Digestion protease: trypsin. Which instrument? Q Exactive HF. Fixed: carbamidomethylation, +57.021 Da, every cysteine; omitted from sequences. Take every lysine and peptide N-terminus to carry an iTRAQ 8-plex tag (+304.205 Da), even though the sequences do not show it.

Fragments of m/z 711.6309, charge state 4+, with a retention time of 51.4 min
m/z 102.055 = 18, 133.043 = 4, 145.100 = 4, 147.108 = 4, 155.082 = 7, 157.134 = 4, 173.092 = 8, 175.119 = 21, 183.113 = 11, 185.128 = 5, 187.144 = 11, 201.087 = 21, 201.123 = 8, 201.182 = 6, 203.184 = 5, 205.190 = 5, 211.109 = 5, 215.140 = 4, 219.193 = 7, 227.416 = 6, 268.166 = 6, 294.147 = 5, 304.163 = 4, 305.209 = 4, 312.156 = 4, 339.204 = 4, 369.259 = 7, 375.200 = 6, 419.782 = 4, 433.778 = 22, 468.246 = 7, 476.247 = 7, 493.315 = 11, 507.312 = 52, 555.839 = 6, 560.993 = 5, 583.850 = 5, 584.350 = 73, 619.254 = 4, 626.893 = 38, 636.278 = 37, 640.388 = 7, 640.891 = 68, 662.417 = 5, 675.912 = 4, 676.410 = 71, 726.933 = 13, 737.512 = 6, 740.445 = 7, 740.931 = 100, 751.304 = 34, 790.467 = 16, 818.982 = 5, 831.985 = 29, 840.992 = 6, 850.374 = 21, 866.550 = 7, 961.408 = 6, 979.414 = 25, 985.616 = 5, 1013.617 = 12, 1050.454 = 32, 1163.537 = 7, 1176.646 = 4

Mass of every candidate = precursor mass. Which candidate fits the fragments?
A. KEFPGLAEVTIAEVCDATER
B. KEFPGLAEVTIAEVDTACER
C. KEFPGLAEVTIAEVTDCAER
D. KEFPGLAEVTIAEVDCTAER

D

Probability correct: 99%
What each peak is:
ion	m/z
b8++	740.931
b5++	584.350
b7++	676.410
b6++	640.891
b3++	507.312
y5	636.278
y6	751.304
y9	1050.454
b10-H2O++	831.985
y8	979.414
b2++	433.778
y1	175.119
y7	850.374
int AE	201.087
imm E	102.055
b9++	790.467
b3	1013.617
int TI-CO	187.144
int VT-H2O	183.113
int TA	173.092
int VT	201.123
y4	476.247
b1++	369.259
b2	866.550
y10	1163.537
int PGLAE	468.246
int PG	155.082
b10++	840.992
int PGL	268.166
b1	737.512
y8-H2O	961.408
b4++	555.839
y3	375.200
a3	985.616
int LA	185.128
imm C(cam)	133.043
int PGLA	339.204
y2	304.163
int LA-CO	157.134
int TI	215.140
y5-NH3	619.254